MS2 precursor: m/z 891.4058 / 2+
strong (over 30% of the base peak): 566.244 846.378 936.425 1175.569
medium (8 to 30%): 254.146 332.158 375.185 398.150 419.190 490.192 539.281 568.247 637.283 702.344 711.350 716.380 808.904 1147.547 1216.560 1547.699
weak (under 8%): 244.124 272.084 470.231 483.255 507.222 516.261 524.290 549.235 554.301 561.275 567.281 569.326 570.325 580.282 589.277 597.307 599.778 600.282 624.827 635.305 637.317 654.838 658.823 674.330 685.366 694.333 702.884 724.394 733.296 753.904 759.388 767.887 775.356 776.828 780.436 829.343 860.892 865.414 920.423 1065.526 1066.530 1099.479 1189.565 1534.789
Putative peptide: WGLPNDYPTTAPAYSE, very likely, 85%
Error: +1.5 ppm
Bond coverage: 6 of 15
Taxon: Caulobacter vibrioides
Neutral mass: 1780.797 Da
Specificity: one end was not made by the enzyme
Order taken from the database: W1-D6, P8-T10, P12-A13, S15-E16
Marked peaks: 566.244 y_5, 846.378 b_7, 936.425 y_9, 637.283 y_6, 1216.560 b_11, 398.150 y_3, 419.190 internal PAYS, 539.281 internal PTTAPA, 332.158 internal PAY, 1547.699 b_14, 490.192 internal PNDY, 829.343 b_7-NH3, 1099.479 y_10

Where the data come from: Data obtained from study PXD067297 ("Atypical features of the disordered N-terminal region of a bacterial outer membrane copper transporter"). Species of origin: Caulobacter vibrioides NA1000. Conditions of this sample: strain: NA1000; medium: PYE. Proteins were digested with trypsin. The spectra were recorded on timsTOF Pro.